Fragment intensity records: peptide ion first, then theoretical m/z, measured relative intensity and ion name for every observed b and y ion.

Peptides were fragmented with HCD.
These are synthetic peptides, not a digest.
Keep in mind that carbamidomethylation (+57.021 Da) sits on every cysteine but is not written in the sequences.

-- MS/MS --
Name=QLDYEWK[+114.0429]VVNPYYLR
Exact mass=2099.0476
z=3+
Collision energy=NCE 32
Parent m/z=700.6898
# m/z, relative abundance, label
711.382, 100.00, y5
825.425, 85.01, y6
924.494, 54.00, y7
1023.562, 31.01, y8
356.195, 16.00, y5^2
175.119, 15.00, y1
451.266, 14.00, y3
614.330, 14.00, y4
835.362, 8.00, b6
726.393, 7.00, y10^2
242.150, 6.00, b2
288.203, 6.00, y2
1265.700, 6.00, y9
633.354, 5.00, y9^2
649.283, 5.00, b5
357.177, 3.00, b3
1176.568, 3.00, b8

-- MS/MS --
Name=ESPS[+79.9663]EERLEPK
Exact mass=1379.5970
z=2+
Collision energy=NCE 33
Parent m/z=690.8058
# m/z, relative abundance, label
244.166, 100.00, y2
147.113, 9.00, y1
771.436, 9.00, y6
626.284, 8.00, y10^2
900.479, 6.00, y7
217.082, 4.00, b2
582.768, 4.00, y9^2
1137.446, 4.00, b9
373.208, 2.00, y3
386.222, 2.00, y6^2
486.292, 2.00, y4
450.743, 1.00, y7^2

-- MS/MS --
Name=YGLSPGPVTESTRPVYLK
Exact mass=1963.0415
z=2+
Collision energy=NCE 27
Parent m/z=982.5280
# m/z, relative abundance, label
772.428, 100.00, y14^2
815.944, 27.00, y15^2
1543.848, 21.00, y14
421.208, 9.00, b4
1193.652, 8.00, y10
334.176, 6.00, b3
619.381, 6.00, y5
695.390, 6.00, y12^2
1389.774, 6.00, y12
1446.795, 6.00, y13
221.092, 4.00, b2
423.260, 4.00, y3
771.404, 4.00, b8
852.933, 4.00, b16^2
872.486, 4.00, y16^2
900.996, 4.00, y17^2
909.475, 4.00, b17^2
963.562, 4.00, y8
1092.605, 4.00, y9
260.197, 3.00, y2
575.282, 3.00, b6
723.901, 3.00, y13^2
1345.675, 3.00, b13
147.113, 2.00, y1
1541.796, 2.00, b15
518.261, 1.00, b5
876.530, 1.00, y7
1630.880, 1.00, y15

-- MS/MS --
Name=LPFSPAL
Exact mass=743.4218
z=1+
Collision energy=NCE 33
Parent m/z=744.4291
# m/z, relative abundance, label
300.192, 100.00, y3
445.245, 68.02, b4
387.224, 43.99, y4
211.144, 33.01, b2
631.345, 29.00, y6
358.213, 21.00, b3
613.334, 18.01, b6
203.139, 8.00, y2
542.297, 3.00, b5
132.102, 2.00, y1
534.292, 2.00, y5